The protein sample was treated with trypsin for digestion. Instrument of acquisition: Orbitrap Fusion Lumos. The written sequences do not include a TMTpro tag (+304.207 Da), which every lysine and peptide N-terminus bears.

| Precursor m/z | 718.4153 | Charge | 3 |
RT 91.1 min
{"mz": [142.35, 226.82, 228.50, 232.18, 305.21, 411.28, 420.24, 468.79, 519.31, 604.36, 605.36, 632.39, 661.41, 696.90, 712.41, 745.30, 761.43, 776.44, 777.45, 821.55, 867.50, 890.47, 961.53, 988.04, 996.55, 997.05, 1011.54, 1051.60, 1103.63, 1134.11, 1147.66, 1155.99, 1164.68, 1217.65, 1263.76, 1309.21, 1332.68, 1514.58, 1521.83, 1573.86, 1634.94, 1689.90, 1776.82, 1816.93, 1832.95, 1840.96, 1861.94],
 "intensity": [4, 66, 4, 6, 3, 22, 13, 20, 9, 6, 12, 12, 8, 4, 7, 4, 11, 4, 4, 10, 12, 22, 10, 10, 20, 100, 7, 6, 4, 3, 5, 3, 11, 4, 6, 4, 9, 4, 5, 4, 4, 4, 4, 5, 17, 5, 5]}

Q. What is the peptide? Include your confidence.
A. DVLEEVIDDLKTR
Estimated probability: 99%

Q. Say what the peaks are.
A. 821.55 -> y4, 411.28 -> y4^2, 468.79 -> y5^2, 1051.60 -> y6, 1164.68 -> y7, 1263.76 -> y8, 696.90 -> y9^2, 1521.83 -> y10, 867.50 -> y12^2, 420.24 -> b1, 519.31 -> b2, 632.39 -> b3, 761.43 -> b4, 890.47 -> b5, 1217.65 -> b8, 1332.68 -> b9, 1147.66 -> y7-NH3, 712.41 -> precursor-H2O^3, 661.41 -> internal DLK, 776.44 -> internal DDLK, 305.21 -> cleaved tag

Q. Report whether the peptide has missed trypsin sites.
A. 1 in total, after K11.